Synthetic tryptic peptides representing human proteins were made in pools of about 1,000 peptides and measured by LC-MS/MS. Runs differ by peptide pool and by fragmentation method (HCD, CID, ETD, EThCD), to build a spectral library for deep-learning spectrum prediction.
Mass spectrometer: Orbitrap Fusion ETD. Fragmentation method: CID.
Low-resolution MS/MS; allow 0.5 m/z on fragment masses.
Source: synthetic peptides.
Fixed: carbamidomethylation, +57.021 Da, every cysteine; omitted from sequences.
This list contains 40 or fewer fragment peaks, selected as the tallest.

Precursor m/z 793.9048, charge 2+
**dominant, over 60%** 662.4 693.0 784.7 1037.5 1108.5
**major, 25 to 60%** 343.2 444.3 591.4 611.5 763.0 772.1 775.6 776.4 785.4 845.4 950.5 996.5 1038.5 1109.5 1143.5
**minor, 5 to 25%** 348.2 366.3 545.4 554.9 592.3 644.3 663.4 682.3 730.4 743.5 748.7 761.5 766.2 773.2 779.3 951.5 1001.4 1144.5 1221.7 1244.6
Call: TTYLASCKAFTPAR (confident, 99%)
Calculated mass: 1585.7923 Da; Cleavages seen: 10 of 13; Observed mass: 1585.795 Da; Residues the ladder does not order: C7-K8, P12-R14
Marked peaks: y9+ (1037.5), y10+ (1108.5), y12++ (693.0), precursor-H2O++ (784.7), y6+ (662.4), y8+ (950.5), y9+ 13C (1038.5), y10+ 13C (1109.5), y5+ (591.4), y4+ (444.3), y11++ (611.5), b10+ (1143.5), b9+ (996.5), y3+ (343.2), b3-H2O+ (348.2), b11+ (1244.6), y11+ (1221.7), y6+ 13C (663.4), y13++ (743.5), y10++ (554.9), y8+ 13C (951.5), b10+ 13C (1144.5), y5+ 13C (592.3), y6-H2O+ (644.3), b3+ (366.3), b7-H2O+ (779.3)